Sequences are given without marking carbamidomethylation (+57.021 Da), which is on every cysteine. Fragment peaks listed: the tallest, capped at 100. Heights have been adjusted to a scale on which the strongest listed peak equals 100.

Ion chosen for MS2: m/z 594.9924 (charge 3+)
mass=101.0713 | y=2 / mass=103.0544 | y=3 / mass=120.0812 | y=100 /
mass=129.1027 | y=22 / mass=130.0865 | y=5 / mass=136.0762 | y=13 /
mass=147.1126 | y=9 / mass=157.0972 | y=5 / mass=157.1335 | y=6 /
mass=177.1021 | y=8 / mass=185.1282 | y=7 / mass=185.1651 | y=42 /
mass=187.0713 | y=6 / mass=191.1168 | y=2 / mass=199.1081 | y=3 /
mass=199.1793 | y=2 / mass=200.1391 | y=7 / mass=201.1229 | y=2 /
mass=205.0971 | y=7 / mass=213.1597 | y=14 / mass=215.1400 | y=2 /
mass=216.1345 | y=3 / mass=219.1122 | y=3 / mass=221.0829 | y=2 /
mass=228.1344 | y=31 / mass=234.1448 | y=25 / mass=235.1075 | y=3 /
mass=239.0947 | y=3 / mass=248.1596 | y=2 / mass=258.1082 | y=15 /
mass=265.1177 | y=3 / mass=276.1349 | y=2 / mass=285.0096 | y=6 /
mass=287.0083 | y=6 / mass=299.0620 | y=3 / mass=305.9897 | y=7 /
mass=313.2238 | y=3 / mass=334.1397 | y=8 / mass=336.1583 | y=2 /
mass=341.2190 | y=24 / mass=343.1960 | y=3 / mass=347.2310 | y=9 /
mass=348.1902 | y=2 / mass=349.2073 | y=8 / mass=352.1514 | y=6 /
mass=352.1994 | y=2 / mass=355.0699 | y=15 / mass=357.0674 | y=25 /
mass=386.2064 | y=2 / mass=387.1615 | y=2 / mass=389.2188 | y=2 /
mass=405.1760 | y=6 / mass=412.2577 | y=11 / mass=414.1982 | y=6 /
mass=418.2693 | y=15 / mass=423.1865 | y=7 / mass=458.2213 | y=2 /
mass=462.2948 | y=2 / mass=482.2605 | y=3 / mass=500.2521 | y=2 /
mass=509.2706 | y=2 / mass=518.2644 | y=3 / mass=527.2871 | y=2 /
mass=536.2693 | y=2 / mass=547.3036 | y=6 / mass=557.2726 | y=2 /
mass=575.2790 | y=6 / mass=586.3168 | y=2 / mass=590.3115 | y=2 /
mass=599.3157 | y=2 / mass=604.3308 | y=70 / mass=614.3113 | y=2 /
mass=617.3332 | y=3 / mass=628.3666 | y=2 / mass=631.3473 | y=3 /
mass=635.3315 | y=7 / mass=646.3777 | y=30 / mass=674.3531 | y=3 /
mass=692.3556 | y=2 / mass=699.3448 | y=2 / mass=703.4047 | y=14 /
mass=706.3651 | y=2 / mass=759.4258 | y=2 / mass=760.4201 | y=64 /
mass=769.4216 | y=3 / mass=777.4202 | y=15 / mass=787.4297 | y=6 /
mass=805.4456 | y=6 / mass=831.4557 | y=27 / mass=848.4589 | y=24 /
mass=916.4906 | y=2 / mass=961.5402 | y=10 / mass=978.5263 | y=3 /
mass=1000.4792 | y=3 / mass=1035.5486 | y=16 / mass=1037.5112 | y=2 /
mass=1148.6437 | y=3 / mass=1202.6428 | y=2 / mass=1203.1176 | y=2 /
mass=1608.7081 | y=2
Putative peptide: VLSTYALGFAGVGEAISK (prob. 0.99)
Formula: C82H131N19O25; Explained intensity: 68%; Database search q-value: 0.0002; Residues whose order the peaks leave open: V1-L2, S3-A6
Fragment assignments:
m/z 120.0812: Imm-F
m/z 129.1027: y1-H2O
m/z 130.0865: y1-NH3
m/z 136.0762: Imm-Y
m/z 147.1126: y1
m/z 157.0972: GV internal
m/z 157.1335: AL-CO internal
m/z 177.1021: GF-CO internal
m/z 185.1282: AL internal
m/z 185.1651: a2
m/z 187.0713: GE internal
m/z 191.1168: FA-CO internal
m/z 201.1229: y4-NH3++
m/z 205.0971: GF internal
m/z 213.1597: b2
m/z 216.1345: y2-H2O
m/z 219.1122: FA internal
m/z 228.1344: AGV internal
m/z 234.1448: y2
m/z 235.1075: YA internal
m/z 258.1082: GEA internal
m/z 265.1177: TY internal
m/z 276.1349: GFA internal
m/z 334.1397: STY-H2O internal
m/z 336.1583: TYA internal
m/z 343.1960: y7-H2O++
m/z 347.2310: y3
m/z 348.1902: YAL internal
m/z 352.1514: STY internal
m/z 352.1994: y7++
m/z 389.2188: ALGF internal
m/z 418.2693: y4
m/z 423.1865: STYA internal
m/z 509.2706: y11-H2O++
m/z 547.3036: y5
m/z 586.3168: y6-H2O
m/z 604.3308: y6
m/z 617.3332: b6-H2O
m/z 703.4047: y7
m/z 760.4201: y8
m/z 787.4297: b8-H2O
m/z 805.4456: b8
m/z 831.4557: y9
m/z 978.5263: y10
m/z 1035.5486: y11
m/z 1148.6437: y12
m/z 1202.6428: y13-NH3

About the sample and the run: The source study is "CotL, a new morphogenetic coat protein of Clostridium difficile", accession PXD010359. The material is from Clostridioides difficile 630. Sample details: strain: 630; material: spores; extract: total spore proteins, urea 8 M. The protein sample was treated with trypsin for digestion. Setup: Q Exactive HF, HCD.